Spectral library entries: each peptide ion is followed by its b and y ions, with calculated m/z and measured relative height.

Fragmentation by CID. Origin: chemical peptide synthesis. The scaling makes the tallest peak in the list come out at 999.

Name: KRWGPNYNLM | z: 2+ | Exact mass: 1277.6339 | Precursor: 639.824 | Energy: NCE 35
#m/z, int, Ion
263.142, 70, y2
285.203, 80, b2
313.182, 260, b5^2
370.204, 20, b6^2
377.185, 20, y3
451.735, 70, b7^2
471.283, 40, b3
508.757, 480, b8^2
528.304, 90, b4
540.249, 100, y4
565.299, 999, b9^2
575.777, 150, y9^2
625.357, 40, b5
739.400, 110, b6
751.344, 40, y6
808.366, 30, y7
902.463, 170, b7
994.445, 90, y8
1016.506, 80, b8
1129.590, 10, b9
1150.546, 80, y9

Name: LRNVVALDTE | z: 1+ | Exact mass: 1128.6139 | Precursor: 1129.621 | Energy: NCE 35
#m/z, int, Ion
582.372, 10, b5
653.409, 20, b6
766.493, 30, b7
881.520, 999, b8
982.568, 30, b9

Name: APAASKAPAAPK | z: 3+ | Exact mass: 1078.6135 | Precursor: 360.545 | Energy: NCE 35
#m/z, int, Ion
169.097, 103, b2
240.134, 38, b3
242.150, 179, y5^2
244.166, 13, y2
263.653, 26, b6^2
277.668, 103, y6^2
299.171, 38, b7^2
311.171, 13, b4
385.232, 77, y8^2
386.240, 26, y4
420.751, 154, y9^2
456.269, 999, y10^2
483.293, 90, y5
504.795, 320, y11^2
526.298, 51, b6
554.330, 26, y6
597.336, 38, b7

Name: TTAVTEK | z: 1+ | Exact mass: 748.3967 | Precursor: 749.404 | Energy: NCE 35
#m/z, int, Ion
274.140, 90, b3
276.155, 100, y2
373.208, 150, b4
377.203, 999, y3
474.256, 120, b5
476.271, 340, y4
547.309, 470, y5
603.298, 200, b6
648.356, 60, y6

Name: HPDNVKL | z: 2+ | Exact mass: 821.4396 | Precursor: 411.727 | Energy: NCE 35
#m/z, int, Ion
132.102, 70, y1
235.119, 315, b2
260.197, 140, y2
343.198, 280, y6^2
346.180, 245, b6^2
350.146, 53, b3
359.265, 53, y3
464.189, 53, b4
473.308, 88, y4
563.257, 999, b5
588.335, 175, y5
685.388, 754, y6
691.352, 193, b6

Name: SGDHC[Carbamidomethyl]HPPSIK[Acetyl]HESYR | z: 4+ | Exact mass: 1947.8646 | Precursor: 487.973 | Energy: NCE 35
#m/z, int, Ion
175.119, 20, y1
260.088, 20, b3
325.796, 10, b9^3
338.182, 60, y2
346.162, 40, y5^2
347.622, 70, b6^2
386.868, 40, y9^3
396.148, 40, b7^2
397.147, 30, b4
419.219, 999, y10^3
420.193, 30, b11^3
425.214, 120, y3
431.214, 40, y6^2
444.674, 50, b8^2
464.905, 50, y11^3
465.879, 220, b12^3
508.893, 80, b13^3
518.249, 60, y12^3
531.272, 40, y8^2
537.904, 20, b14^3
544.733, 10, b10^2
554.257, 140, y4
557.177, 20, b5
563.935, 100, y13^3
579.799, 140, y9^2
592.258, 20, b15^3
602.278, 50, y14^3
621.285, 30, y15^3
628.325, 250, y10^2
629.785, 90, b11^2
691.316, 40, y5
694.236, 270, b6
696.855, 10, y11^2
698.315, 30, b12^2
861.421, 10, y6

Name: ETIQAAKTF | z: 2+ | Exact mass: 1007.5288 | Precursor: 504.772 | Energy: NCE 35
#m/z, int, Ion
166.086, 300, y1
231.098, 70, b2
267.134, 569, y2
333.184, 100, y6^2
344.182, 80, b3
371.708, 40, b7^2
389.727, 380, y7^2
395.229, 999, y3
422.232, 150, b8^2
440.250, 20, y8^2
466.266, 539, y4
472.240, 340, b4
537.303, 659, y5
543.277, 110, b5
614.314, 260, b6
665.362, 400, y6
742.409, 320, b7
778.446, 130, y7
843.457, 410, b8
879.493, 60, y8

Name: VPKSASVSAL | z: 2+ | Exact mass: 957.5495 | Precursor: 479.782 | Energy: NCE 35
#m/z, int, Ion
197.128, 40, b2
203.139, 150, y2
290.171, 130, y3
325.223, 40, b3
378.716, 90, b8^2
381.721, 10, y8^2
389.239, 30, y4
412.255, 40, b4
414.235, 370, b9^2
430.248, 999, y9^2
483.293, 40, b5
570.325, 100, b6
634.341, 30, y7
669.393, 420, b7
756.425, 300, b8
762.436, 160, y8
827.462, 300, b9
859.488, 140, y9

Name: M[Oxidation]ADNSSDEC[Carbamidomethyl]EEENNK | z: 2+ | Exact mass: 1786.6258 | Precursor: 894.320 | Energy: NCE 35
#m/z, int, Ion
375.199, 340, y3
448.150, 102, b4
504.241, 534, y4
535.182, 284, b5
633.284, 375, y5
737.241, 443, b7
762.326, 182, y6
785.284, 102, y13^2
866.283, 238, b8
922.357, 999, y7
1026.314, 318, b9
1051.400, 624, y8
1166.427, 897, y9
1253.459, 375, y10
1284.399, 114, b11
1340.491, 670, y11
1413.442, 307, b12
1454.534, 590, y12
1569.561, 522, y13
1640.598, 57, y14

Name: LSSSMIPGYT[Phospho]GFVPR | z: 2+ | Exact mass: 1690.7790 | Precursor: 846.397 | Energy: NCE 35
#m/z, int, Ion
272.172, 40, y2
288.155, 10, b3
371.240, 20, y3
375.187, 30, b4
460.207, 20, y7^2
488.718, 90, y8^2
506.228, 60, b5
518.309, 10, y4
537.244, 30, y9^2
575.330, 50, y5
593.786, 10, y10^2
619.312, 150, b6
659.307, 20, y11^2
702.823, 60, y12^2
716.365, 50, b7
746.339, 70, y13^2
756.344, 30, y6
773.386, 60, b8
789.855, 70, y14^2
919.407, 10, y7
936.450, 20, b9
976.429, 60, y8
1073.482, 999, y9
1186.566, 70, y10
1317.606, 10, y11
1321.553, 20, b12
1420.622, 40, b13

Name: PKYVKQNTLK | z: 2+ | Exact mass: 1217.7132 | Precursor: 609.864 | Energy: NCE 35
#m/z, int, Ion
226.155, 375, b2
260.197, 175, y2
302.177, 275, y5^2
389.218, 549, b3
415.758, 25, y7^2
475.287, 250, y4
480.269, 75, b8^2
488.287, 450, b4
497.290, 175, y8^2
536.811, 400, b9^2
561.338, 599, y9^2
603.346, 524, y5
616.382, 50, b5
731.441, 899, y6
744.440, 475, b6
830.509, 524, y7
858.483, 75, b7
959.531, 225, b8
993.573, 999, y8
1072.615, 200, b9

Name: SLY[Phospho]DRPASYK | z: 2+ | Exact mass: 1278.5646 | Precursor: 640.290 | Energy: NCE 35
#m/z, int, Ion
201.123, 70, b2
310.176, 140, y2
361.203, 50, y6^2
397.208, 190, y3
418.717, 30, y7^2
444.153, 150, b3
468.245, 30, y4
485.705, 20, b8^2
540.232, 999, y8^2
559.180, 480, b4
565.298, 460, y5
567.237, 40, b9^2
596.774, 220, y9^2
715.281, 460, b5
721.399, 769, y6
812.334, 10, b6
836.426, 300, y7
883.371, 290, b7
970.403, 90, b8
1079.456, 400, y8
1133.466, 150, b9